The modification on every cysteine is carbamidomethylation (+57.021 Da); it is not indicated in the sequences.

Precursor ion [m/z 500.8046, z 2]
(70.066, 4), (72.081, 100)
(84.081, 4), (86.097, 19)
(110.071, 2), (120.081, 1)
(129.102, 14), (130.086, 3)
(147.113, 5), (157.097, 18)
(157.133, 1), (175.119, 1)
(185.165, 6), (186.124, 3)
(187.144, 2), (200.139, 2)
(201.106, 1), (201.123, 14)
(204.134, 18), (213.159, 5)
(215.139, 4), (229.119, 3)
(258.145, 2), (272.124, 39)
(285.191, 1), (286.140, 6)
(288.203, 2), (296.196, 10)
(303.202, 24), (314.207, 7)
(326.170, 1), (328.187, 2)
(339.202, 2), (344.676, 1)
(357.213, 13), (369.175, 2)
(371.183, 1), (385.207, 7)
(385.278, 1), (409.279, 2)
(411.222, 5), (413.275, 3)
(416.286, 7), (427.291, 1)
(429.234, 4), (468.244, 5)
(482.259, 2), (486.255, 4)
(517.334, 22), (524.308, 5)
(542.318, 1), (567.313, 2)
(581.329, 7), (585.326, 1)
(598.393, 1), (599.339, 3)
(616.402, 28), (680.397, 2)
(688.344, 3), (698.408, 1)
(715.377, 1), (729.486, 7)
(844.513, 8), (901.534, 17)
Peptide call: VGDIVTIVGK, confident
Chemical formula: C45H81N11O14; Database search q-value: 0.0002; Protein: Nucleic acid-binding domain protein (PBR_2165, D8DWT7); Location: 365-374; Order not fixed by the main ion series: none
What each peak is: Imm-V = 72.081; Imm-K-NH3 = 84.081; Imm-L/I = 86.097; a2 = 129.102; y1-NH3 = 130.086; y1 = 147.113; b2 = 157.097; internal-IV-CO = 185.165; y2-H2O = 186.124; internal-TI-CO = 187.144; internal-VT = 201.123; y2 = 204.134; internal-IV = 213.159; internal-TI = 215.139; internal-DI = 229.119; b3 = 272.124; y3-H2O = 285.191; internal-GDI = 286.140; internal-IVT-H2O = 296.196; y3 = 303.202; internal-IVT = 314.207; internal-DIV = 328.187; a4 = 357.213; b4 = 385.207; internal-VTIV = 413.275; y4 = 416.286; internal-IVTI = 427.291; internal-DIVT = 429.234; y5 = 517.334; b6-H2O = 567.313; b6 = 585.326; y6-H2O = 598.393; y6 = 616.402; b7-H2O = 680.397; b7 = 698.408; y7 = 729.486; y8 = 844.513; y9 = 901.534

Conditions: This sample is of Segatella baroniae B14 origin. Conditions of this sample: strain: B14; material: cells; medium: M2-B. The digestion used trypsin. Data were collected with HCD fragmentation on Q Exactive HF.